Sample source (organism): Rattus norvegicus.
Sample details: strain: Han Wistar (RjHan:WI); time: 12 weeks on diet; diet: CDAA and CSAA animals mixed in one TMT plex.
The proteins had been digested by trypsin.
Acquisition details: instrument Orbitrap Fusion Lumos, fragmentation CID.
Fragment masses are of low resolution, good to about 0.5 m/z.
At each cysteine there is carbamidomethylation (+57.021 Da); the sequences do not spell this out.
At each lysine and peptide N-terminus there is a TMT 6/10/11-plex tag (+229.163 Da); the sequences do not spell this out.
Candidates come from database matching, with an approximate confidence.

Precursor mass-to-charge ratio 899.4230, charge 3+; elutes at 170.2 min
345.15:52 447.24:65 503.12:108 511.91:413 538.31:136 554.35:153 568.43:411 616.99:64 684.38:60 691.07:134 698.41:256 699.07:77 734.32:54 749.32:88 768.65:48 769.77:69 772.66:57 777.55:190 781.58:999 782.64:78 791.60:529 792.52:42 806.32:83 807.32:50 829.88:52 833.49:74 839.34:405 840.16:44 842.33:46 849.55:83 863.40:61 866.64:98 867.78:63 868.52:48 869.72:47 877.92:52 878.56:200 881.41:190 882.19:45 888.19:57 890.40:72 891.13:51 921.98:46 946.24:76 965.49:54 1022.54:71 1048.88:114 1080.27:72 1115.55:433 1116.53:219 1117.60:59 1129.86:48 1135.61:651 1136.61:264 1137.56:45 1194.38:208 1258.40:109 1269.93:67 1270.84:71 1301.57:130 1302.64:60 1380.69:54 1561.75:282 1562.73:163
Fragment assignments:
554.35 y4
806.32 y6 +DH
1115.55 y9 +PVL
1301.57 y10 +W
1561.75 y12 +PY
781.58 y12++
866.64 y14++ +GL
1080.27 y18++
538.31 b3 +HGN
749.32 b5 +PN
965.49 b7 +SE
1022.54 b8 +G
511.91 b8++
1135.61 b9 +L
568.43 b9++
616.99 b10++ +P
698.41 b11++ +Y
791.60 b12++ +W
946.24 b15++ +PVL
1129.86 b18++ +DHD
1194.38 b19++ +E
1258.40 b20++ +Q
839.34 b20+++
921.98 y15-H2O++
807.32 y6 isotope
1116.53 y9 isotope
1136.61 b9 isotope
1302.64 y10 isotope
1562.73 y12 isotope
Call: HGNPNSEGLPYWPVLDHDEQY
Probability correct: 99%
Mods: only the fixed ones
Calculated mass: 2695.2506 Da
Error: -1.3 ppm
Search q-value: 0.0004
Peptide ends: one end was not made by the enzyme